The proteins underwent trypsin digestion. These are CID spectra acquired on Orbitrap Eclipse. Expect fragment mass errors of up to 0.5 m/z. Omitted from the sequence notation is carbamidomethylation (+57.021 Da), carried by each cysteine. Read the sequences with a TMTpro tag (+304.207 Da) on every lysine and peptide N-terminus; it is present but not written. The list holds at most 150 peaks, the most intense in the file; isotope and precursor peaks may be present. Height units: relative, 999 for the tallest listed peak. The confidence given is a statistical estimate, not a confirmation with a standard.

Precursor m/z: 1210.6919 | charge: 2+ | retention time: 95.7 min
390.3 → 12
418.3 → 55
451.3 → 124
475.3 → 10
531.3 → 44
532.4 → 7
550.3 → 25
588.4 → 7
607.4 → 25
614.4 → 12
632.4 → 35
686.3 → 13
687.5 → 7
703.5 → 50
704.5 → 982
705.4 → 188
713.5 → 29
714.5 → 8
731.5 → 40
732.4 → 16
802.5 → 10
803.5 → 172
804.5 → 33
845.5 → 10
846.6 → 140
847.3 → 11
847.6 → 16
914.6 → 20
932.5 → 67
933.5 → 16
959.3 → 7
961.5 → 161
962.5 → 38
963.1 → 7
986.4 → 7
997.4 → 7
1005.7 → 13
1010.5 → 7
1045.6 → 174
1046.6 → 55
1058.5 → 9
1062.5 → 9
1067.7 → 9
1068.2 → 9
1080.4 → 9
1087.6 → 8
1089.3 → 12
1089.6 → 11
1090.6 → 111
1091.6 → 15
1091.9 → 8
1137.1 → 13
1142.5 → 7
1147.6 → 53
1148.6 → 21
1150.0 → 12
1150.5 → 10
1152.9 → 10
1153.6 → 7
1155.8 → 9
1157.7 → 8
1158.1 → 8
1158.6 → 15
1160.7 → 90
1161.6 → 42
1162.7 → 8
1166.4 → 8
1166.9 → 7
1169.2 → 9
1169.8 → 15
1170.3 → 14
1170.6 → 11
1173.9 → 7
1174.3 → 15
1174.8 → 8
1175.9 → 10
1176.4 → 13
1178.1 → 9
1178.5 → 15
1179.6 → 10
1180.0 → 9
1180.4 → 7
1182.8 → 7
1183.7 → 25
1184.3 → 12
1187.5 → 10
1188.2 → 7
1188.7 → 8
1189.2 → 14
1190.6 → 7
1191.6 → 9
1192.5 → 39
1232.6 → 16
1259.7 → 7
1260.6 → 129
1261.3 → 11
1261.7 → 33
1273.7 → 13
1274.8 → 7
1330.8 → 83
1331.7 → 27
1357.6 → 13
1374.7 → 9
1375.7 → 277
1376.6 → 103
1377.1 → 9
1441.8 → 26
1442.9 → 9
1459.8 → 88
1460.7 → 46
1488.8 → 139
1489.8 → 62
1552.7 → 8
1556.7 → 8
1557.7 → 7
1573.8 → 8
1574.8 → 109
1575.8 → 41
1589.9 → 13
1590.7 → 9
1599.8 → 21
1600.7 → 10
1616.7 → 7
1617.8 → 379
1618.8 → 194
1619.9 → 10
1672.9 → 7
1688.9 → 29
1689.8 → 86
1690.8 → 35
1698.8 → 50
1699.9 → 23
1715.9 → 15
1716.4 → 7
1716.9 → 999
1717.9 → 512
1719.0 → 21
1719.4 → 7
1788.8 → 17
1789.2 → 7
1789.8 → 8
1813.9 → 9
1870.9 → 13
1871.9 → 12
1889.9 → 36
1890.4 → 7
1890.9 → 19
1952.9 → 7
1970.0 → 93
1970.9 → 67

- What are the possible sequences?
  ILTVDDEGLDLEVPGVK
Confidence: 99%

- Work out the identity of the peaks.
  418.3 b1; 451.3 y1; 531.3 b2; 550.3 y2; 607.4 y3; 632.4 b3; 703.5 a4; 704.5 y4; 705.4 y4 isotope; 713.5 b4-H2O; 714.5 b4-H2O isotope; 731.5 b4; 732.4 b4 isotope; 803.5 y5; 804.5 y5 isotope; 846.6 b5; 932.5 y6; 933.5 y6 isotope; 961.5 b6; 962.5 b6 isotope; 1045.6 y7; 1046.6 y7 isotope; 1090.6 b7; 1091.6 b7 isotope; 1147.6 b8; 1148.6 b8 isotope; 1160.7 y8; 1161.6 y8 isotope; 1260.6 b9; 1330.8 y10; 1331.7 y10 isotope; 1375.7 b10; 1376.6 b10 isotope; 1441.8 y11-H2O; 1442.9 y11-H2O isotope; 1459.8 y11; 1460.7 y11 isotope; 1488.8 b11; 1489.8 b11 isotope; 1574.8 y12; 1575.8 y12 isotope; 1599.8 b12-H2O; 1600.7 b12-H2O isotope; 1617.8 b12; 1618.8 b12 isotope; 1688.9 a13; 1689.8 y13; 1690.8 y13 isotope; 1698.8 b13-H2O; 1716.9 b13; 1717.9 b13 isotope; 1889.9 y15; 1970.0 b16; 1970.9 b16 isotope

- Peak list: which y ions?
  y1, y2, y3, y4, y5, y6, y7, y8, y10, y11, y12, y13 and y15.

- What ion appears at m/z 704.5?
  m/z 704.5 corresponds to y4, i.e. the last 4 residues (PGVK), charge 1+.

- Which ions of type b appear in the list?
  b1, b2, b3, b4, b5, b6, b7, b8, b9, b10, b11, b12, b13 and b16.